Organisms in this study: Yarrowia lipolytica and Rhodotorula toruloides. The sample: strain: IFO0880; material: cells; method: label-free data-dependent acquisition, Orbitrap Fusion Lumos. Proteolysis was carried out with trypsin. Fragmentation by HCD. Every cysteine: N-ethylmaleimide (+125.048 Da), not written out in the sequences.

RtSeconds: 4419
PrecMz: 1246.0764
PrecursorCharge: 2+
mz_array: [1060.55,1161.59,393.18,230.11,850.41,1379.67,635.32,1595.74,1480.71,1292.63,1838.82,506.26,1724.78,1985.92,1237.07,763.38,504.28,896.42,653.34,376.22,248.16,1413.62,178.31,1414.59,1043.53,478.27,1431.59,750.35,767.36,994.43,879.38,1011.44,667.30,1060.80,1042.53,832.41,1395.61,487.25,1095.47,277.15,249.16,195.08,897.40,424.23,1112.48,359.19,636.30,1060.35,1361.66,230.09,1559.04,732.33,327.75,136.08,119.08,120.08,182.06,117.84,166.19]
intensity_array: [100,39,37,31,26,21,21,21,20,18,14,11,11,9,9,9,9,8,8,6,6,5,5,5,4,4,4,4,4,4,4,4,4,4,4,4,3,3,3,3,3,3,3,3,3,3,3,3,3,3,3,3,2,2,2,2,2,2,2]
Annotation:
- 248.16: y2+ +TK
- 376.22: y3+ +Q
- 504.28: y4+ +Q
- 635.32: y5+ +M
- 763.38: y6+ +Q
- 850.41: y7+ +S
- 1060.55: y9+ +PL
- 1161.59: y10+ +T
- 1292.63: y11+ +M
- 1379.67: y12+ +S
- 1480.71: y13+ +T
- 1595.74: y14+ +D
- 1724.78: y15+ +E
- 1838.82: y16+ +N
- 1985.92: y17+ +F
- 230.11: b2+ +TQ
- 393.18: b3+ +Y
- 506.26: b4+ +L
- 653.34: b5+ +F
- 767.36: b6+ +N
- 896.42: b7+ +E
- 1011.44: b8+ +D
- 1112.48: b9+ +T
- 359.19: y3-NH3+
- 487.25: y4-NH3+
- 1042.53: y9-H2O+
- 1043.53: y9-NH3+
- 1361.66: y12-H2O+
- 636.30: b5-NH3+
- 750.35: b6-NH3+
- 879.38: b7-NH3+
- 994.43: b8-NH3+
- 1095.47: b9-NH3+
- 1414.59: b12-NH3+
- 1237.07: p-H2O++
- 249.16: internal YL-CO
- 277.15: internal YL
- 424.23: internal YLF
- 120.08: immonium F
- 136.08: immonium Y
Peptide call: TQYLFNEDTSMTPLSQMQQTK, 99%
Molecular formula: C106H167N27O38S2; Precursor error: -1.0 ppm; Intensity explained: 89%; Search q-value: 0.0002; Neutral mass: 2490.138 Da; Order not shown by the fragments: T1-Q2, P13-L14, T20-K21